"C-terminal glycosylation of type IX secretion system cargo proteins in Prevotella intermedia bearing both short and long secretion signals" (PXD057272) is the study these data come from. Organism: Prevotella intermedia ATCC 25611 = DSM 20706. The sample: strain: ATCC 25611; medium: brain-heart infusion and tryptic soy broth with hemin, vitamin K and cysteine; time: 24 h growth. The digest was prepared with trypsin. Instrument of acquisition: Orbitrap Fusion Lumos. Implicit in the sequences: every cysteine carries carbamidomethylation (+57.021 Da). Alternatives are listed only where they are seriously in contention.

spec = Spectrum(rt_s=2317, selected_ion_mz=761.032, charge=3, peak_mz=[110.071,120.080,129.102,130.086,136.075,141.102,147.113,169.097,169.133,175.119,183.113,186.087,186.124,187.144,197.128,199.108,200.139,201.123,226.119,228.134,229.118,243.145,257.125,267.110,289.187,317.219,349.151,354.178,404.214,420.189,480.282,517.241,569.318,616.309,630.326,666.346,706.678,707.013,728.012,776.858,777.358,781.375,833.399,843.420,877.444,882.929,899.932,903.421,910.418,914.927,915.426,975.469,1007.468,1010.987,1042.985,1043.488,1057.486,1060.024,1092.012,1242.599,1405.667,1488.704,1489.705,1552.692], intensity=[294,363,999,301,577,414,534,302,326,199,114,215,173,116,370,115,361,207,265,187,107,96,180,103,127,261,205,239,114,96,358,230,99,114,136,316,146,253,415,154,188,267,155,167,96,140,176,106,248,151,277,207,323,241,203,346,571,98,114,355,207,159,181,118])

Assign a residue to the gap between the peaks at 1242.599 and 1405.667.
It works out to 163.068, which fits tyrosine (Y) (residue mass 163.063).

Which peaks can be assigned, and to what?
{"120.080": "Imm-F", "129.102": "y1-H2O", "130.086": "y1-NH3", "136.075": "Imm-Y", "141.102": "int(PA-CO)", "147.113": "y1", "169.097": "int(PA)", "169.133": "a2", "186.087": "int(GQ)", "186.124": "int(GK)", "197.128": "b2", "226.119": "int(PAG)", "257.125": "int(AGQ)", "317.219": "y3", "349.151": "int(GQY)", "354.178": "int(PAGQ)", "420.189": "int(AGQY)", "480.282": "y4", "517.241": "int(PAGQY)", "616.309": "b6", "630.326": "int(PAGQYI)", "666.346": "y6", "728.012": "y19 3+", "776.858": "y13 2+", "777.358": "y13 2+ M+1", "781.375": "y7", "833.399": "y14 2+", "882.929": "y15-CH4SO 2+", "910.418": "y8", "914.927": "y15 2+", "915.426": "y15 2+ M+1", "975.469": "y17-CH4SO 2+", "1007.468": "y17 2+", "1010.987": "y18-CH4SO 2+", "1042.985": "y18 2+", "1043.488": "y18 2+ M+1", "1057.486": "y9", "1242.599": "y11", "1405.667": "y12", "1488.704": "y13-CH4SO", "1489.705": "y13-CH4SO M+1", "1552.692": "y13"}

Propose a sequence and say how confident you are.
- VPAGQYIM[Oxidation]YGKFEDGEYGIK - high